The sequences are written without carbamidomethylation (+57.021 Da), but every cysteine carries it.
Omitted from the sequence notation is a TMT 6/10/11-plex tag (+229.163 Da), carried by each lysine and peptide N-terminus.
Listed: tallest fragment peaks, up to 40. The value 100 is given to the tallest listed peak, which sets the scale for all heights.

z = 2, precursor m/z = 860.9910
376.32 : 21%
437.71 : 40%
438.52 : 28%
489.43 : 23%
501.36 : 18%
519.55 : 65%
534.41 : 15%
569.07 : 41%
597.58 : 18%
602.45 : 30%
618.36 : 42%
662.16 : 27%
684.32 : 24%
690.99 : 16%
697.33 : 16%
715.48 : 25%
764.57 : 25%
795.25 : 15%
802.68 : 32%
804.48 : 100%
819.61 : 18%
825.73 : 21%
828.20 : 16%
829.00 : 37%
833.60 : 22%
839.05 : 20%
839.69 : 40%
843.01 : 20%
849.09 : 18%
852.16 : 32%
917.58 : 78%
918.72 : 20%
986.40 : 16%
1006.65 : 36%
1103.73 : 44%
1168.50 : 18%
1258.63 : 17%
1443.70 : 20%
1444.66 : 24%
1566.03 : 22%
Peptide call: GTITISN[Deamidated]ADELK (0.98)
Modified residues: deamidation on N7
Theoretical neutral mass: 1719.9660 Da
Intensity explained: 43%
Bonds covered: 8 of 11
Protein's organism: Paratrimastix pyriformis
Observed mass: 1719.967 Da
Residues whose order the peaks leave open: G1-I3, A8-D9
Identified fragments:
376.32  y1
489.43  y2
501.36  b3
602.45  b4
618.36  y3
715.48  b5
802.68  b6
804.48  y5
852.16  prec-18^2
917.58  b7
918.72  b7+i
1006.65  y7
1103.73  b9

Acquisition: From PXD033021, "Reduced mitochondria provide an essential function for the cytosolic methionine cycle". Species of origin: Paratrimastix pyriformis. The sample: material: cells; tmt channels: differential centrifugation subcellular fractions (LOPIT). For digestion, trypsin was used. Instrument used: Orbitrap Fusion. Fragmentation used: CID. Fragment tolerance: 0.5 m/z.